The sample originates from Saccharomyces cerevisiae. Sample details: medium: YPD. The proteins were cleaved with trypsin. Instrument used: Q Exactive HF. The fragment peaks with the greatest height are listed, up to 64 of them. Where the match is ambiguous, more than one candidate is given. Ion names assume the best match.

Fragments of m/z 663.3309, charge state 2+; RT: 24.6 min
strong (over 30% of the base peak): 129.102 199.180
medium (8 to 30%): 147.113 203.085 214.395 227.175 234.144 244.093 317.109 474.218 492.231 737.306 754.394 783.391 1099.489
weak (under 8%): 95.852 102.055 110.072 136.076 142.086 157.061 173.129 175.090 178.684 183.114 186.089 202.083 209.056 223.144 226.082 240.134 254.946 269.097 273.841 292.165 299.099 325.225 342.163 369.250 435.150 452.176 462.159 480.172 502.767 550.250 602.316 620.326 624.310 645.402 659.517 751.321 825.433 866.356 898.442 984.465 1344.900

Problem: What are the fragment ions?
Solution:
ion	m/z
y1	147.11
y2	234.14
y4	492.23
y5	620.33
y6	783.39
y8	984.47
y9	1099.49
y9^2+	550.25
b2	227.18
y1-H2O	129.10
y4-H2O	474.22
y5-H2O	602.32
a2	199.18
SN internal	202.08
YK internal	292.17
DSN-H2O internal	299.10
DSN internal	317.11
DSNY internal	480.17
imm(E)	102.06
imm(Y)	136.08

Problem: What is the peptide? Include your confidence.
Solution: IIDSNYKEESK
Certainty: confident, 99%

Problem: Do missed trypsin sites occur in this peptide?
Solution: missed=1; after K7.

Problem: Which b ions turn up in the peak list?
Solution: b2.

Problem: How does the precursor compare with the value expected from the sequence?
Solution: Error in ppm: -2.9 (calculated m/z 663.3328).

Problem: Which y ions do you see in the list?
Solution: y1, y2, y4, y5, y6, y8 and y9.